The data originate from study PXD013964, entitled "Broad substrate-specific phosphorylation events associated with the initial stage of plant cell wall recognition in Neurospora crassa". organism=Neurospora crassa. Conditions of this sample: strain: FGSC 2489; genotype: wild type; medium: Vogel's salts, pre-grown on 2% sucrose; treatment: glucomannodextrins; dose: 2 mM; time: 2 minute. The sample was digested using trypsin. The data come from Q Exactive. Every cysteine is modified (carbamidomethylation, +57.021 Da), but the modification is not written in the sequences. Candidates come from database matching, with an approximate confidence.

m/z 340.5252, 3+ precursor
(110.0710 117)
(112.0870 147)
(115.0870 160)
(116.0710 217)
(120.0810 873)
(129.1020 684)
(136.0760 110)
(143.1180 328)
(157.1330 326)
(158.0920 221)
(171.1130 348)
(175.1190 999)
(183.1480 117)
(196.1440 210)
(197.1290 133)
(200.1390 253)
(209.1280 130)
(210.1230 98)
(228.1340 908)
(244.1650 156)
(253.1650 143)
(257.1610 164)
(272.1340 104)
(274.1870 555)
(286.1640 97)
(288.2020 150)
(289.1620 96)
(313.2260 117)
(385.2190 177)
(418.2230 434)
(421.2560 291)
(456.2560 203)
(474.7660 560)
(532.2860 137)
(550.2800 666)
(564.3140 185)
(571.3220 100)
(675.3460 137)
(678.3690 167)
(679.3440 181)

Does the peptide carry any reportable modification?
Yes, as follows: methylation on E5.

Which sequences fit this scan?
  ALRDE[Methyl]FVR - 90%

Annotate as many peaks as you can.
immonium R-NH3 at 112.0870, immonium F at 120.0810, a2 at 157.1330, y1-NH3 at 158.0920, y1 at 175.1190, y2-NH3 at 257.1610, int. RD at 272.1340, y2 at 274.1870, int. LRD at 385.2190, y6(2+) at 418.2230, y3 at 421.2560, b4 at 456.2560, y7(2+) at 474.7660, y4 at 564.3140, y5 at 679.3440

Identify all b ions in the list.
b4.

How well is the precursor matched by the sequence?
Using the theoretical m/z of 340.5259, one obtains an error of -2.2 ppm.

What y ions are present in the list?
y1, y2, y3, y4, y5, y6 and y7.

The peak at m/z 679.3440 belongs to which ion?
m/z: 679.3440 | Ion: y5 | Description: the last 5 residues (DEFVR), charge 1+